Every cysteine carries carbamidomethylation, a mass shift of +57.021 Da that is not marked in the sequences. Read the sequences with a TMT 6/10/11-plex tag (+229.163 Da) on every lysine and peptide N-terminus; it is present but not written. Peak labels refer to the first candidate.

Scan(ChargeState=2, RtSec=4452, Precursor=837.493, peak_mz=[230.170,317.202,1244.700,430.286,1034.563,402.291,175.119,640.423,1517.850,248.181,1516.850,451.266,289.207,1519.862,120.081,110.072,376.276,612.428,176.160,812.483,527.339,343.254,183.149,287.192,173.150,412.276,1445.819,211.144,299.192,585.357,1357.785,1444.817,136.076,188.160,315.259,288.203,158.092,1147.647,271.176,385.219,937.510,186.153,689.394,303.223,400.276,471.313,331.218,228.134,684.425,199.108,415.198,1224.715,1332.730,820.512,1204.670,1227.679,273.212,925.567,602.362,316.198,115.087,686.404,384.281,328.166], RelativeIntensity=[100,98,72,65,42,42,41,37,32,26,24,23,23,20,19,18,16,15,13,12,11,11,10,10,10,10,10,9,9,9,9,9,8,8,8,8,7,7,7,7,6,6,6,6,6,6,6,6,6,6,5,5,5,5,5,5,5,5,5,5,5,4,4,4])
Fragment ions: 175.119 [y1], 288.203 [y2], 602.362 [y5], 689.394 [y6], 937.510 [y8], 1034.563 [y9], 1147.647 [y10], 1244.700 [y11], 1357.785 [y12], 317.202 [b1], 430.286 [b2], 527.339 [b3], 640.423 [b4], 158.092 [y1-NH3], 271.176 [y2-NH3], 385.219 [y3-NH3], 1227.679 [y11-NH3], 412.276 [b2-H2O], 820.512 [b6-H2O], 289.207 [a1], 402.291 [a2], 612.428 [a4], 183.149 [int(LP-CO)], 199.108 [int(PT)], 211.144 [int(LP)], 228.134 [int(LN)], 120.081 [Imm-F], 230.170 [cleaved tag]
Sequence: SLPLPTFSSLNLR (prob. 0.99)
PTMs: only the fixed ones
Chemical formula: C74[13C]4H129N18[15N]O21
Theoretical neutral mass: 1672.9715 Da
Bonds covered: 9 of 12
Source protein: Vimentin (Vim, P20152)
Position in protein: 412-424
Species: Mus musculus
Neutral mass: 1672.971 Da
Specificity: one end was not made by the enzyme
Order not shown by the fragments: T6-F7, S9-N11

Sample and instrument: The biological material was derived from Mus musculus. Sample details: strain: C57BL/6J; material: heart left ventricle. Enzymatic digestion was performed using trypsin. MS/MS on Q Exactive, fragmentation by HCD.